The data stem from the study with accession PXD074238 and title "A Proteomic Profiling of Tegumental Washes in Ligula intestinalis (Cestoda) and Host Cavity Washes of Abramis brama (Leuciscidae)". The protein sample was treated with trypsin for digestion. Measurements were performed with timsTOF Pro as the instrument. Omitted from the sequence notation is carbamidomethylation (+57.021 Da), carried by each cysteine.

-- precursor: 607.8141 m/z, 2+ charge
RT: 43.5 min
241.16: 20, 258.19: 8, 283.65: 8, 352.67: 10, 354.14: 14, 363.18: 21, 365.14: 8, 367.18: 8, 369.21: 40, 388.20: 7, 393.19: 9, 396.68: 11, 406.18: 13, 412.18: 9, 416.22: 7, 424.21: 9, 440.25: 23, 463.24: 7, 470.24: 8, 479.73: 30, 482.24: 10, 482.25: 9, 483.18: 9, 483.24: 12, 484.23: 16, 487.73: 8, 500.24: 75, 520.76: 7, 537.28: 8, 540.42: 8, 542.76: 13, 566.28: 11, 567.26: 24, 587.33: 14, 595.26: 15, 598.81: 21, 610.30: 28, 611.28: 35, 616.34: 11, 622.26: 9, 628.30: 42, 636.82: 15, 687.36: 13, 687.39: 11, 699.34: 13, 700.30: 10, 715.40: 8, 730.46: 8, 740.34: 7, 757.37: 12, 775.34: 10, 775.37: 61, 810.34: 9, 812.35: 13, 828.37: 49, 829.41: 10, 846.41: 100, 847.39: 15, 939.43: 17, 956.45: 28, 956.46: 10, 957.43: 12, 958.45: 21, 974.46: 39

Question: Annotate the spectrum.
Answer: 363.18 is y3 +TDK | 500.24 is y4 +H | 628.30 is y5 +Q | 775.37 is y6 +F | 388.20 is y6++ | 846.41 is y7 +A | 974.46 is y8 +Q | 487.73 is y8++ | 537.28 is y9++ +V | 241.16 is b2 +[Formyl]-LV | 369.21 is b3 +Q | 440.25 is b4 +A | 482.24 is y4-H2O | 610.30 is y5-H2O | 611.28 is y5-NH3 | 757.37 is y6-H2O | 956.46 is y8-H2O | 957.43 is y8-NH3 | 598.81 is p-H2O++ | 354.14 is internal HTD | 484.23 is internal AFQH

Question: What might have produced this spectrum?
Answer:
1. [Formyl]-LVQAFQHTDK - 90%

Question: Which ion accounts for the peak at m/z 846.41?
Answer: Peak at m/z 846.41, assigned y7: the last 7 residues (AFQHTDK), charge 1+.

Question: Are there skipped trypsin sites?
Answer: None.

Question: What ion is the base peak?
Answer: mz=846.41; ion=y7; description=the last 7 residues (AFQHTDK), charge 1+

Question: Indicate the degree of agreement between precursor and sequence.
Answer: The theoretical value, m/z 607.8118, yields a relative error of +3.7 ppm.